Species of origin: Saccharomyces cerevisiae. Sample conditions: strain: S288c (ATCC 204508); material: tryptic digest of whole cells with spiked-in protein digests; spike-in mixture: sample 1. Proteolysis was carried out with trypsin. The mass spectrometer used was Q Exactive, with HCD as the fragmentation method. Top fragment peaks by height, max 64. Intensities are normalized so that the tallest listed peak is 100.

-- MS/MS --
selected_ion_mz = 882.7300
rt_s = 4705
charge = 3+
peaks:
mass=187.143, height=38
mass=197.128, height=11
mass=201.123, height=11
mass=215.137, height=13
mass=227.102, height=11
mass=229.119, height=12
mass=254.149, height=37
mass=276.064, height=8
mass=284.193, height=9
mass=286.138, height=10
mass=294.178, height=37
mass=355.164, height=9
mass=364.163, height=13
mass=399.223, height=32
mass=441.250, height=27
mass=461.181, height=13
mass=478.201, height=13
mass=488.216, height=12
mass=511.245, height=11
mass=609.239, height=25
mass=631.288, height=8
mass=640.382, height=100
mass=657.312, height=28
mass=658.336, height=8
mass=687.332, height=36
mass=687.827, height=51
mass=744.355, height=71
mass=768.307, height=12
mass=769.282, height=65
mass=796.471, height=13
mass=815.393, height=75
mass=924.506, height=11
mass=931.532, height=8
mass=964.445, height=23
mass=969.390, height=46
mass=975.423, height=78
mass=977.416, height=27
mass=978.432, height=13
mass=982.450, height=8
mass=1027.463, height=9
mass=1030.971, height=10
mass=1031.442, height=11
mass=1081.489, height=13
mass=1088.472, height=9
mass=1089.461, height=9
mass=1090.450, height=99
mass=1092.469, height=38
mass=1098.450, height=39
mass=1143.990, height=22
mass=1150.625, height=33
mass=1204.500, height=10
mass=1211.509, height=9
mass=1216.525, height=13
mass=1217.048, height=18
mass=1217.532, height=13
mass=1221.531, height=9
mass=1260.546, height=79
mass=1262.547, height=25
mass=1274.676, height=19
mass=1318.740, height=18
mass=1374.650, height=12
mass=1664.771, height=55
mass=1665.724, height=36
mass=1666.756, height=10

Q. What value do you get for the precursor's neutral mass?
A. Taking the proton mass 1.00728 off the m/z and then multiplying by 3 gives 2645.168 Da.

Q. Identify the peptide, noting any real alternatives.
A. LTGAQDAMGHPVQEIESLC(cam)MNC(cam)GK
Probability correct: 99%

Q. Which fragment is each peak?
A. [(364.163, "y3 +C(cam)GK"), (478.201, "y4 +N"), (609.239, "y5 +M"), (769.282, "y6 +C(cam)"), (969.390, "y8 +SL"), (1098.450, "y9 +E"), (1211.509, "y10 +I"), (1664.771, "y14"), (1030.971, "y18^2+"), (1088.472, "y19^2+ +D"), (1216.525, "y22^2+ +GAQ"), (215.137, "b2 +LT"), (657.312, "b7"), (982.450, "b10 +MGH"), (461.181, "y4-17"), (1143.990, "y20-17^2+"), (197.128, "b2-18"), (254.149, "b3-18"), (964.445, "b10-18"), (187.143, "a2")]